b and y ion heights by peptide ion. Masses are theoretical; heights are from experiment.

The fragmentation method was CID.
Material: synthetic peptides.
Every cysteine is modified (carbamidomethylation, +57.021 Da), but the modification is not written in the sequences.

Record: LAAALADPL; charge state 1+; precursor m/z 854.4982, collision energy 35
626.351 [100] (b7)
511.324 [15] (b6)
440.287 [10] (b5)
599.340 [5] (y6)
327.203 [4] (b4)
670.377 [3] (y7)
741.414 [3] (y8)
528.303 [2] (y5)
723.404 [2] (b8)

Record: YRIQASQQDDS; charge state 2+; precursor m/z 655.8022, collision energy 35
603.281 [100] (b10²⁺)
632.352 [86] (b5)
561.314 [66] (b4)
847.442 [63] (b7)
975.501 [41] (b8)
719.383 [38] (b6)
750.290 [38] (y7)
679.253 [34] (y6)
545.767 [31] (b9²⁺)
991.433 [30] (y9)
464.162 [25] (y4)
320.172 [23] (b2)
592.221 [20] (y5)
574.271 [18] (y10²⁺)
1090.528 [17] (b9)
433.256 [15] (b3)
488.254 [10] (b8²⁺)
878.349 [9] (y8)
336.104 [5] (y3)
221.077 [3] (y2)
424.225 [2] (b7²⁺)
360.195 [1] (b6²⁺)

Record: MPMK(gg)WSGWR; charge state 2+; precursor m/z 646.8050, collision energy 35
581.285 [100] (y8²⁺)
691.331 [44] (y5)
532.758 [27] (y7²⁺)
602.279 [27] (b4)
505.252 [20] (y4)
933.469 [18] (y6)
418.220 [12] (y3)
1064.509 [12] (y7)
788.358 [11] (b5)
360.141 [9] (b3)
875.390 [8] (b6)
1161.562 [7] (y8)
467.238 [6] (y6²⁺)
1118.491 [6] (b8)
559.749 [5] (b8²⁺)
361.198 [4] (y2)
932.412 [3] (b7)
229.101 [2] (b2)
466.710 [2] (b7²⁺)

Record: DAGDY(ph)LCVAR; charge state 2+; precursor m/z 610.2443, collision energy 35
517.212 [100] (y8²⁺)
505.255 [27] (y4)
618.339 [21] (y5)
861.369 [21] (y6)
246.156 [14] (y2)
1033.417 [14] (y8)
345.224 [13] (y3)
602.149 [13] (b5)
974.333 [13] (b8)
715.233 [12] (b6)
552.731 [11] (y9²⁺)
976.396 [8] (y7)
1045.370 [7] (b9)
359.120 [6] (b4)
488.702 [6] (y7²⁺)
875.264 [6] (b7)
187.071 [4] (b2)
175.119 [2] (y1)
244.093 [2] (b3)

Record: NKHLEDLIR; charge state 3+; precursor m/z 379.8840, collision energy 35
516.314 [100] (y4)
288.203 [40] (y2)
512.301 [40] (y8²⁺)
401.287 [35] (y3)
369.182 [33] (b6²⁺)
448.253 [27] (y7²⁺)
311.669 [24] (b5²⁺)
645.357 [24] (y5)
243.145 [15] (b2)
175.119 [13] (y1)
201.147 [12] (y3²⁺)
425.725 [11] (b7²⁺)
493.288 [8] (b4)
247.148 [5] (b4²⁺)
758.441 [4] (y6)
323.182 [3] (y5²⁺)
190.606 [2] (b3²⁺)
258.661 [2] (y4²⁺)
482.267 [2] (b8²⁺)
622.331 [2] (b5)
737.358 [2] (b6)

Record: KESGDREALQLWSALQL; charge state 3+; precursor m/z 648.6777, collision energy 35
906.966 [100] (b16²⁺)
842.936 [93] (b15²⁺)
786.394 [52] (b14²⁺)
707.360 [25] (b12²⁺)
908.465 [20] (y16²⁺)
843.944 [13] (y15²⁺)
750.876 [12] (b13²⁺)
614.320 [10] (b11²⁺)
557.778 [7] (b10²⁺)
260.160 [6] (y2)
531.314 [3] (y5)
373.245 [2] (y3)
493.749 [2] (b9²⁺)
717.393 [2] (y6)
830.477 [2] (y7)
517.225 [1] (b5)

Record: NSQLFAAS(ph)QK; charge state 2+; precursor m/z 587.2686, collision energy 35
530.247 [100] (y9²⁺)
442.170 [77] (y3)
731.312 [77] (y6)
486.731 [67] (y8²⁺)
443.225 [54] (b4)
732.367 [51] (b7)
844.396 [44] (y7)
330.141 [28] (b3)
513.207 [23] (y4)
661.330 [13] (b6)
972.455 [13] (y8)
202.082 [7] (b2)
275.171 [6] (y2)
1027.424 [4] (b9)
899.366 [1] (b8)

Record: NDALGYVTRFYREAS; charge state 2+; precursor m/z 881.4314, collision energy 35
766.896 [100] (y13²⁺)
828.910 [12] (b14²⁺)
793.392 [9] (b13²⁺)
728.870 [6] (b12²⁺)
772.362 [6] (y6)
301.114 [2] (b3)
625.294 [2] (y5)
674.836 [2] (y11²⁺)
731.378 [2] (y12²⁺)
824.410 [2] (y14²⁺)
990.500 [2] (b9)
1300.632 [2] (b11)
646.325 [1] (y10²⁺)